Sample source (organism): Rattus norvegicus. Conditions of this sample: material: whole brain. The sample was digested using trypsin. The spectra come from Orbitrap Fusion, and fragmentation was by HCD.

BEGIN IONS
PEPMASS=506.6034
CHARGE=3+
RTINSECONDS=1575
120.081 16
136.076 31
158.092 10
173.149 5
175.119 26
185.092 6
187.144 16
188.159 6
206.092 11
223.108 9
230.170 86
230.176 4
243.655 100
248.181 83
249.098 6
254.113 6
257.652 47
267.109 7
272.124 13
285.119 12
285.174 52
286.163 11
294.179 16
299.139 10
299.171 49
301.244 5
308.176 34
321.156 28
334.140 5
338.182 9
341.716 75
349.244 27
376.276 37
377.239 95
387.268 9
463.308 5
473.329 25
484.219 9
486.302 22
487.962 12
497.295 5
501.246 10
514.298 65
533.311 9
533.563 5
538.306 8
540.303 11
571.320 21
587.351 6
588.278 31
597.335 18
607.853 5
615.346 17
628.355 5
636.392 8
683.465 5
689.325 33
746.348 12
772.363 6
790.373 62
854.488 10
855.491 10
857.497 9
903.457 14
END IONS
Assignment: [TMT6plex]-FHTITTSYYR
Confidence: 0.99
Modified residues: a TMT 6/10/11-plex tag on the N-terminus
Formula: C68[13C]4H105N16[15N]O19
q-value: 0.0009
Assignments:
- 120.081: Imm-F
- 136.076: Imm-Y
- 158.092: y1-NH3
- 175.119: y1
- 230.170: tag ion
- 257.652: b2++
- 299.171: b3-H2O++
- 308.176: b3++
- 321.156: y2-NH3
- 338.182: y2
- 349.244: a1
- 377.239: b1
- 484.219: y3-NH3
- 486.302: a2
- 501.246: y3
- 514.298: b2
- 587.351: a3
- 588.278: y4
- 597.335: b3-H2O
- 615.346: b3
- 689.325: y5
- 772.363: y6-H2O
- 790.373: y6
- 903.457: y7